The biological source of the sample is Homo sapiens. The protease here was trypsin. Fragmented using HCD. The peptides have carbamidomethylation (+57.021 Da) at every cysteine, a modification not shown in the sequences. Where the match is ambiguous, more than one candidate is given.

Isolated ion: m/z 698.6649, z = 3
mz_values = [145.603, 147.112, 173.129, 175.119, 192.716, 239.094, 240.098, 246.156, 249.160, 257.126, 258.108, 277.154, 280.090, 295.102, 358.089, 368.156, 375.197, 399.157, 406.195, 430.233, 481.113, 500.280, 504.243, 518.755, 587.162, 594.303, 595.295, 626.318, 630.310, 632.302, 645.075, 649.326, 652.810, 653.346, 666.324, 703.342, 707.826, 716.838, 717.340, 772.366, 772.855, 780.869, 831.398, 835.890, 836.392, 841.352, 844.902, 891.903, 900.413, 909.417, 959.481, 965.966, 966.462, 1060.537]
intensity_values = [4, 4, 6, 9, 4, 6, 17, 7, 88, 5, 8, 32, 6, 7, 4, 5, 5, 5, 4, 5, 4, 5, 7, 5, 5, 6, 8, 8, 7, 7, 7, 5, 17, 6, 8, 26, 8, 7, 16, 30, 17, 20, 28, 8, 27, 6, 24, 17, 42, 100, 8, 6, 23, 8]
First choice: YLEQQQDETKQAQEEAR
How sure: very strong, 99%
Alternatives: none found
Mods: none
Formula: C86H136N26O35
Precursor mass error: +3.2 ppm
Bond coverage: 16 of 16
Precursor neutral mass: 2092.973 Da
Marked peaks: [(175.119, "y1 +R"), (246.156, "y2 +A"), (375.197, "y3 +E"), (504.243, "y4 +E"), (632.302, "y5 +Q"), (703.342, "y6 +A"), (831.398, "y7 +Q"), (959.481, "y8 +K"), (1060.537, "y9 +T"), (595.295, "y10++ +E"), (652.810, "y11++ +D"), (716.838, "y12++ +Q"), (780.869, "y13++ +Q"), (844.902, "y14++ +Q"), (909.417, "y15++ +E"), (965.966, "y16++ +L"), (277.154, "b2 +YL"), (406.195, "b3 +E"), (707.826, "y12-H2O++"), (835.890, "y14-H2O++"), (836.392, "y14-NH3++"), (900.413, "y15-H2O++"), (772.366, "b6-H2O"), (249.160, "a2"), (240.098, "internal EQ-H2O"), (257.126, "internal QQ"), (258.108, "internal EQ")]